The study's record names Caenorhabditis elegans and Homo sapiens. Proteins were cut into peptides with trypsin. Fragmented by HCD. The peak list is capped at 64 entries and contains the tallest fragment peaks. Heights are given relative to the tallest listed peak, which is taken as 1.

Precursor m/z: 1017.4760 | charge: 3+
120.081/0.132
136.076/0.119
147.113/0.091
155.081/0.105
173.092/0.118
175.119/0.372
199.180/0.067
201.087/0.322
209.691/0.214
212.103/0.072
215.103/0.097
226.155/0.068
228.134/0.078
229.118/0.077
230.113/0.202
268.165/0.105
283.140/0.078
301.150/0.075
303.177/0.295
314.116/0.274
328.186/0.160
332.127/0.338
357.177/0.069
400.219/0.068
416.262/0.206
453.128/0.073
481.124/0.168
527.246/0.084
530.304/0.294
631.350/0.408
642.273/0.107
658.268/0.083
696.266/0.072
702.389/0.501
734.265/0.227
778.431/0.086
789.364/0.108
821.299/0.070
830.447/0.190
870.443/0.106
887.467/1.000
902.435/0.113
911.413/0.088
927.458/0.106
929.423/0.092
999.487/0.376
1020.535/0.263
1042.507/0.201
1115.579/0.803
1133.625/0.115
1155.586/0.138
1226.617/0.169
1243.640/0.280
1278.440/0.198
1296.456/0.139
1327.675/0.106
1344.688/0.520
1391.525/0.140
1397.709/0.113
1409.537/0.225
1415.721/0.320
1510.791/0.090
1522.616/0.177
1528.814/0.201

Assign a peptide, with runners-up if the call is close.
EAMC[Methylthio]PGVSGEDSSLLLATQVEGQATNLQR
Match confidence: 99%

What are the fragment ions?
155.081 int(PG) | 173.092 a2 | 175.119 y1 | 201.087 b2 | 212.103 int(TQ-18) | 228.134 int(QV) | 229.118 int(VE) | 230.113 int(TQ) | 283.140 int(ATQ-18) | 301.150 int(ATQ) | 303.177 y2 | 314.116 b3-18 | 332.127 b3 | 357.177 int(QVE) | 400.219 int(ATQV) | 416.262 y3 | 453.128 a4 | 481.124 b4 | 527.246 int(PGVSGE) | 530.304 y4 | 631.350 y5 | 702.389 y6 | 734.265 b7 | 821.299 b8 | 830.447 y7 | 870.443 y8-17 | 887.467 y8 | 999.487 y9-17 | 1115.579 y10 | 1226.617 y11-17 | 1243.640 y11 | 1278.440 b13-18 | 1296.456 b13 | 1344.688 y12 | 1391.525 b14-18 | 1397.709 y13-18 | 1409.537 b14 | 1415.721 y13 | 1510.791 y14-18 | 1522.616 b15 | 1528.814 y14

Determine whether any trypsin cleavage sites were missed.
No, none.

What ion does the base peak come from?
The ion y8 gives the peak at m/z 887.467; it corresponds to the last 8 residues (GQATNLQR), charge 1+.

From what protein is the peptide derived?
Junction plakoglobin (JUP, P14923, Homo sapiens), residues 87 to 115.

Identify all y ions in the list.
y1, y2, y3, y4, y5, y6, y7, y8, y10, y11, y12, y13 and y14.